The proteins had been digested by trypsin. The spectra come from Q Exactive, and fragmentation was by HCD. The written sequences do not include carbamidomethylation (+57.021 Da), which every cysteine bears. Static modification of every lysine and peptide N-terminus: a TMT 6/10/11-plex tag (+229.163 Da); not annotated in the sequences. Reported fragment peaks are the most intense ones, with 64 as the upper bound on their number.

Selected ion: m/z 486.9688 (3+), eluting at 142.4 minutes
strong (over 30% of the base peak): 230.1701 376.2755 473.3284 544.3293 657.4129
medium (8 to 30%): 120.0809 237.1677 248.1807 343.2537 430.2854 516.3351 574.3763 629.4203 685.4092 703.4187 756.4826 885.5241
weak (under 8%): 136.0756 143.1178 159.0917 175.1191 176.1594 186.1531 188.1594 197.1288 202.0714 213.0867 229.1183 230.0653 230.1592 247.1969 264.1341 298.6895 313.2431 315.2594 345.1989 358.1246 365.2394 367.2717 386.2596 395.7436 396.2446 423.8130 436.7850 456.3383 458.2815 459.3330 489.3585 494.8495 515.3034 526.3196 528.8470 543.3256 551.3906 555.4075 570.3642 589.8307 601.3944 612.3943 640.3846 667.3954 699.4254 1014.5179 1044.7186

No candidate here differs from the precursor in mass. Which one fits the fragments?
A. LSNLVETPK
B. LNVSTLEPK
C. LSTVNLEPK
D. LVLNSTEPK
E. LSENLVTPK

A, peptide LSNLVETPK. The b and y ions that match come to 11 for A, 4 for B, 6 for C, 7 for D and 8 for E.

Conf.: 99%
Fragment assignments: 229.1183 is internal VE; 230.1701 is cleaved tag; 237.1677 is y2^2; 315.2594 is a1; 343.2537 is b1; 376.2755 is y1; 430.2854 is b2; 473.3284 is y2; 516.3351 is a3; 526.3196 is b3-H2O; 544.3293 is b3; 574.3763 is y3; 629.4203 is a4; 640.3846 is b4-NH3; 657.4129 is b4; 685.4092 is y4-H2O; 703.4187 is y4; 756.4826 is b5; 885.5241 is b6